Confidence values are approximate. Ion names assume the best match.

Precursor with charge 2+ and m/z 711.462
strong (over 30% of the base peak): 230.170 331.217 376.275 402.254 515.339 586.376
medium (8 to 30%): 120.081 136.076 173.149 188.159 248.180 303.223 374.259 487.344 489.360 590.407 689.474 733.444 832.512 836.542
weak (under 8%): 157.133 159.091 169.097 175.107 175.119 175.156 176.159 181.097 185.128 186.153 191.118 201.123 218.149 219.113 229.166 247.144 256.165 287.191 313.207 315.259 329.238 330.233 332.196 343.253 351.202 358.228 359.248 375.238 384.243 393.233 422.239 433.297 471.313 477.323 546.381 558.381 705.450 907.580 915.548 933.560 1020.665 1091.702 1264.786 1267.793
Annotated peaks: 376.275 y1 +K[TMT6plex], 489.360 y2 +L, 590.407 y3 +T, 689.474 y4 +V, 836.542 y5 +F, 907.580 y6 +A, 1020.665 y7 +L, 1091.702 y8 +A, 331.217 b1 +[TMT6plex]-T, 402.254 b2 +A, 515.339 b3 +L, 586.376 b4 +A, 733.444 b5 +F, 832.512 b6 +V, 933.560 b7 +T, 359.248 y1-NH3, 384.243 b2-H2O, 915.548 b7-H2O, 303.223 a1, 374.259 a2, 487.344 a3, 558.381 a4, 705.450 a5, 157.133 internal AL-CO, 185.128 internal AL, 191.118 internal AF-CO, 201.123 internal VT, 219.113 internal AF, 247.144 internal FV, 256.165 internal ALA, 332.196 internal LAF, 120.081 immonium F, 230.170 tag ion
Potential peptides:
1. [TMT6plex]-TALAFVTLK[TMT6plex] (very high, 99%)
Modified residues: a TMT 6/10/11-plex tag on the N-terminus and a TMT 6/10/11-plex tag on K9
Elemental formula: C62[13C]8H118N12[15N]2O16
Calculated monoisotopic mass: 1420.9059 Da
Matched intensity: 79%
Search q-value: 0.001
Observed mass: 1420.909 Da

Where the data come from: The protein sample was treated with trypsin for digestion. Acquisition details: instrument Q Exactive, fragmentation HCD.